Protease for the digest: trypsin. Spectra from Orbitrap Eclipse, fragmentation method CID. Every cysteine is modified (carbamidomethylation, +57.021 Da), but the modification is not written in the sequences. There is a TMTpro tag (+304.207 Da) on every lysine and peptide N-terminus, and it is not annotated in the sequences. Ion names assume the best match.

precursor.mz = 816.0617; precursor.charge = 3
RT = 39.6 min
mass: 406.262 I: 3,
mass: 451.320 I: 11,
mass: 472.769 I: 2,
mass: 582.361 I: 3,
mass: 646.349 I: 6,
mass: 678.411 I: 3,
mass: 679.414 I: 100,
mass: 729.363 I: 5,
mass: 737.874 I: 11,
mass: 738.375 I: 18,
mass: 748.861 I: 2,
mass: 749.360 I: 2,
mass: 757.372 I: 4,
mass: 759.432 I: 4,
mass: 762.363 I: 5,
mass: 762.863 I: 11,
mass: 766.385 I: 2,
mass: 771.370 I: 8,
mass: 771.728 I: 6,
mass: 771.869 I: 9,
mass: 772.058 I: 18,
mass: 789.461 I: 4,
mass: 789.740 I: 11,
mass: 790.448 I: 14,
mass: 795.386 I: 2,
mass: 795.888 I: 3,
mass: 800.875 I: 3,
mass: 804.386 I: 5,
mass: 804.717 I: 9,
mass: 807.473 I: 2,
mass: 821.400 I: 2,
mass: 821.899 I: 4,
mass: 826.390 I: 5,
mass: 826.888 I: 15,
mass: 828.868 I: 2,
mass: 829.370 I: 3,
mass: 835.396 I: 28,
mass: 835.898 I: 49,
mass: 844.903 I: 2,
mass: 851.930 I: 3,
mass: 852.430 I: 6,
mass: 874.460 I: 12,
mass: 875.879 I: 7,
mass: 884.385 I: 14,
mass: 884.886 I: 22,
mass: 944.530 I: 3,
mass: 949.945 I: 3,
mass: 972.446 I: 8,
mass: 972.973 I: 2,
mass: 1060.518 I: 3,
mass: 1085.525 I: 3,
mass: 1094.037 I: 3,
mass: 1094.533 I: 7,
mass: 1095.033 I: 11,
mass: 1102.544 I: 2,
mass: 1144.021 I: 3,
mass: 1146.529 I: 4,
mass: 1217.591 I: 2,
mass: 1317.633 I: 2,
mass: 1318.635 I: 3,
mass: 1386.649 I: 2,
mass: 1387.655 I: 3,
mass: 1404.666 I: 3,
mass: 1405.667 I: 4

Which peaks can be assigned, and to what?
679.414 is y3, 835.898 is b14-H3PO4²⁺+i, 835.396 is b14-H3PO4²⁺, 884.886 is b14²⁺+i, 738.375 is y10²⁺+i, 790.448 is y4-NH3, 884.385 is b14²⁺, 874.460 is b7-H3PO4, 737.874 is y10²⁺, 451.320 is y1, 771.869 is b13-H3PO4²⁺+i, 771.370 is b13-H3PO4²⁺, 875.879 is b14-NH3²⁺, 852.430 is y12²⁺+i, 646.349 is b5-H3PO4, 729.363 is y10-NH3²⁺, 789.461 is y4-H2O, 1405.667 is b12-H3PO4+i, 759.432 is b6-H3PO4, 851.930 is y12²⁺, 582.361 is y2, 406.262 is b1, 1404.666 is b12-H3PO4, 944.530 is y5, 1318.635 is b11-H3PO4+i, 795.888 is y11²⁺+i, 472.769 is y5²⁺, 1317.633 is b11-H3PO4, 1102.544 is b9-H3PO4, 795.386 is y11²⁺, 807.473 is y4

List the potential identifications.
* TGGGS[Phospho]LDNNNTSHQPMK: secure, 98%

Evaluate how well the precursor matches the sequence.
The m/z calculates to 816.0608, so the error is +1.1 ppm.

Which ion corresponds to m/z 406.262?
At m/z 406.262 the ion is b1, which denotes the first residue (T), charge 1+.